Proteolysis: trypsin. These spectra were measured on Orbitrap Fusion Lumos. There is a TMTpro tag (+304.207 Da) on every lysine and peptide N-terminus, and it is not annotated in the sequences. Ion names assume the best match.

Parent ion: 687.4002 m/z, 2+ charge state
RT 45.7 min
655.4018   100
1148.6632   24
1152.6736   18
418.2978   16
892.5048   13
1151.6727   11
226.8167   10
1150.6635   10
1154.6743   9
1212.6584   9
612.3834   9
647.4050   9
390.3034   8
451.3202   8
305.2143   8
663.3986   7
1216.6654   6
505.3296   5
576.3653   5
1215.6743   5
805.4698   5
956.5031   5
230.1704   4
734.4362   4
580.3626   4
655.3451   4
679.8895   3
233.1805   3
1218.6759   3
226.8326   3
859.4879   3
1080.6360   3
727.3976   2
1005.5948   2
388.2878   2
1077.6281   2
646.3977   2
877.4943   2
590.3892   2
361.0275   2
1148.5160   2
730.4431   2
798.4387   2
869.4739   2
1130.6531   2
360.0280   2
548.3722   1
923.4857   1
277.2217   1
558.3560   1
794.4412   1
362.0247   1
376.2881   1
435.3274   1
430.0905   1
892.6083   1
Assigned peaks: 305.2143 -> tag ion; 390.3034 -> a1; 418.2978 -> b1; 451.3202 -> y1; 505.3296 -> b2; 548.3722 -> a3; 558.3560 -> b3-H2O; 576.3653 -> b3; 580.3626 -> y2; 647.4050 -> b4; 655.4018 -> precursor-CH4SO 2+; 663.3986 -> y3-CH4SO; 727.3976 -> y3; 730.4431 -> b5-CH4SO; 734.4362 -> y4-CH4SO; 794.4412 -> b5; 798.4387 -> y4; 805.4698 -> y5-CH4SO; 859.4879 -> b6-CH4SO; 869.4739 -> y5; 892.5048 -> y6-CH4SO; 923.4857 -> b6; 956.5031 -> y6
Best candidate: ISAAM[+15.9949]EK (confidence 0.99)
Calculated mass: 1372.7881 Da; Cleavages seen: 6 of 6; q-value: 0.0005; Observed mass: 1372.786 Da